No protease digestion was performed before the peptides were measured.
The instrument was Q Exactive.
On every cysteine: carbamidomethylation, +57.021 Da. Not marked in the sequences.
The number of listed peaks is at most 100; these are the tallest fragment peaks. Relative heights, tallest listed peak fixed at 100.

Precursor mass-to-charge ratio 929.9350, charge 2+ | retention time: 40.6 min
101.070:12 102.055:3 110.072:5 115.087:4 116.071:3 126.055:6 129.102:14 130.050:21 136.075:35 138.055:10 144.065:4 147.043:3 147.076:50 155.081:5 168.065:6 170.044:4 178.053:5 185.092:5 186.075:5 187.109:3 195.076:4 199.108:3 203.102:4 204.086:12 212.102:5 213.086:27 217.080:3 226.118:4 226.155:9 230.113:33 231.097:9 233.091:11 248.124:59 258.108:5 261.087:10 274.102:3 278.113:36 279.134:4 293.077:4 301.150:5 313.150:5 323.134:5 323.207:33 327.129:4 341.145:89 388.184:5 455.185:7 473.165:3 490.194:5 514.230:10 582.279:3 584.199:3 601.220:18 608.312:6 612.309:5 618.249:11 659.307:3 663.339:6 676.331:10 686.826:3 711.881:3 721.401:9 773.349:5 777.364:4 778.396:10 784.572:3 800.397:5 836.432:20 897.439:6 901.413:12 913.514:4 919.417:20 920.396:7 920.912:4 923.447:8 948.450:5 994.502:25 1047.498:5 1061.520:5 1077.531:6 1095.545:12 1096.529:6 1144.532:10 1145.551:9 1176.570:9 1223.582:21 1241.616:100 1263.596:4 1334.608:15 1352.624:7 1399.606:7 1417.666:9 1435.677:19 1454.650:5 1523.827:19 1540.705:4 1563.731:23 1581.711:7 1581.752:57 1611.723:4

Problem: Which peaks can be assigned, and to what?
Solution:
m/z 147.076: y1 +Q
m/z 248.124: y2 +T
m/z 919.417: y9
m/z 1241.616: y12 +PPK
m/z 1581.752: y15 +PDQ
m/z 278.113: b2 +YN
m/z 490.194: b4 +PD
m/z 618.249: b5 +Q
m/z 1540.705: b14
m/z 130.050: y1-17
m/z 230.113: y2-18
m/z 231.097: y2-17
m/z 301.150: y3-18
m/z 388.184: y4-18
m/z 901.413: y9-18
m/z 612.309: y12-18(2+)
m/z 676.331: y13-18(2+)
m/z 1563.731: y15-18
m/z 261.087: b2-17
m/z 473.165: b4-17
m/z 601.220: b5-17
m/z 155.081: int(PG)
m/z 185.092: int(PD-28)
m/z 212.102: int(NP)
m/z 213.086: int(PD)
m/z 226.118: int(QP)
m/z 226.155: int(PK)
m/z 274.102: int(DSA)
m/z 323.207: int(PPK)
m/z 327.129: int(NPD)
m/z 341.145: int(PDQ)
m/z 455.185: int(NPDQ)
m/z 514.230: int(PGMID)
m/z 663.339: int(PDQPPK)
m/z 101.070: imm. Q
m/z 136.075: imm. Y

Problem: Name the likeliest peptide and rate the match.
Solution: YNPDQPPKPGMIDSATQ
Certainty: 0.99

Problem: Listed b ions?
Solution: b2, b4, b5 and b14.

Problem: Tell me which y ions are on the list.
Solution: y1, y2, y9, y12 and y15.

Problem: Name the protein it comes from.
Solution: Fibrinogen gamma chain (Fgg, Q8VCM7), residues 93 to 109.

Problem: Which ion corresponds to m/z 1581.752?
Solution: That peak, m/z 1581.752, is y15: the last 15 residues (PDQPPKPGMIDSATQ), charge 1+.